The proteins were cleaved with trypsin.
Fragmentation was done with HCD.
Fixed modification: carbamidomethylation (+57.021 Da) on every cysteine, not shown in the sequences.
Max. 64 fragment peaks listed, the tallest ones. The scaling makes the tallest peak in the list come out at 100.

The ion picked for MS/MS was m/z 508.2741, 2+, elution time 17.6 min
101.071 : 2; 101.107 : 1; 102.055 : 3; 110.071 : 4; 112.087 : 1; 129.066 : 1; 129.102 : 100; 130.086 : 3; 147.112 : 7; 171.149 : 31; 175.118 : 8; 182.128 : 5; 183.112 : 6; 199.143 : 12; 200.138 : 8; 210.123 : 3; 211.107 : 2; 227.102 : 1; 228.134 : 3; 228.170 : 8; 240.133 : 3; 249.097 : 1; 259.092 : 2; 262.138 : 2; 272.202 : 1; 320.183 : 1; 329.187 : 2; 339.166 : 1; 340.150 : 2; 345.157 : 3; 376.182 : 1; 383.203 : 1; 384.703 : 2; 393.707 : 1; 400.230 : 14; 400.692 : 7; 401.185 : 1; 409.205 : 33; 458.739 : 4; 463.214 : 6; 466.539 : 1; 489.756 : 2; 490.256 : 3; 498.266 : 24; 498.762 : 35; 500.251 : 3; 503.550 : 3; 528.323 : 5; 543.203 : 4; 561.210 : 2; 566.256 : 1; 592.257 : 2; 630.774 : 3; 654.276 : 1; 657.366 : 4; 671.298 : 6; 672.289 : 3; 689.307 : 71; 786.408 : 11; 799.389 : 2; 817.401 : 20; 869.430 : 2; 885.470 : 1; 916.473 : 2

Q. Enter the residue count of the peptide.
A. Peptide length = 9 residues.

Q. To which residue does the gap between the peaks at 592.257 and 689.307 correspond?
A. With a residue mass of 97.053, proline (P) matches the gap of 97.050.

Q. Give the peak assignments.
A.
y1: 147.112
y2: 262.138
y3: 376.182
y4: 463.214
y5: 592.257
y6: 689.307
y6(2+): 345.157
y7: 817.401
y7(2+): 409.205
y8: 916.473
y8(2+): 458.739
b2: 199.143
b8: 869.430
y1-H2O: 129.102
y1-NH3: 130.086
y6-H2O: 671.298
y7-H2O: 799.389
y7-NH3(2+): 400.692
a2: 171.149
int PE: 227.102
int VK: 228.170
int PESND: 543.203
K immonium: 101.107
E immonium: 102.055

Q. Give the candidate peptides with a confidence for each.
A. VVKPESNDK
Posterior probability: 0.99
Next best: none

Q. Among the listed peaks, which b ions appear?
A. b2 and b8.

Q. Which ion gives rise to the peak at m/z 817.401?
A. The m/z 817.401 peak is y7, meaning the last 7 residues (KPESNDK), charge 1+.

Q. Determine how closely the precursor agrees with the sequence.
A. Compared with the calculated m/z (508.2746), the error amounts to -0.9 ppm.

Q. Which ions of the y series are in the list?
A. y1, y2, y3, y4, y5, y6, y7 and y8.